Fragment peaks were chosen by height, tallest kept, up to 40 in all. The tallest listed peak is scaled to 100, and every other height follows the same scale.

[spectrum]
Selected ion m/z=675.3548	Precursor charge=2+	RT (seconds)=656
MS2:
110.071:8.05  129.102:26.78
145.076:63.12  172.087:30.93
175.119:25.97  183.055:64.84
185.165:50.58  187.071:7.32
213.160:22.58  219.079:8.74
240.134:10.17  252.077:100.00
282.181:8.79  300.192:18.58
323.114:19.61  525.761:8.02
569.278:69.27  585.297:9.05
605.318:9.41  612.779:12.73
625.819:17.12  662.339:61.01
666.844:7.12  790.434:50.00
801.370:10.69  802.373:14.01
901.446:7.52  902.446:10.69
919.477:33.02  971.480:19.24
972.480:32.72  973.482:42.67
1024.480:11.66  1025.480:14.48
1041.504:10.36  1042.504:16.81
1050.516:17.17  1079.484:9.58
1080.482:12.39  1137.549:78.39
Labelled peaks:
175.119,y1
605.318,y5
662.339,y6
790.434,y7
919.477,y8
1050.516,y9
525.761,y9++
1137.549,y10
569.278,y10++
625.819,y11++
213.160,b2
300.192,b3
902.446,y8-NH3
282.181,b3-H2O
185.165,a2
666.844,precursor-NH3++
219.079,internal SM
Proposed sequence: VISMEKGGNMKR (99%)
Precursor error: -0.4 ppm; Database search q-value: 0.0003; Order not shown by the fragments: G8-K11

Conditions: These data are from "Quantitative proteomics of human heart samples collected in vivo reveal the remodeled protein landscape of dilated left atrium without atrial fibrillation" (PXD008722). The sample was obtained from Homo sapiens. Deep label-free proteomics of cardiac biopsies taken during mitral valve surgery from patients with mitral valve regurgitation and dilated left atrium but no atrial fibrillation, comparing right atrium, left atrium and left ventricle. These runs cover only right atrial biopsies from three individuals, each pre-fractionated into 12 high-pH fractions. Sample details: material: right atrium biopsy; clinical group: mitral valve regurgitation; fraction: 6. For digestion, trypsin was used. The instrument in this experiment was Q Exactive; ions were fragmented by HCD.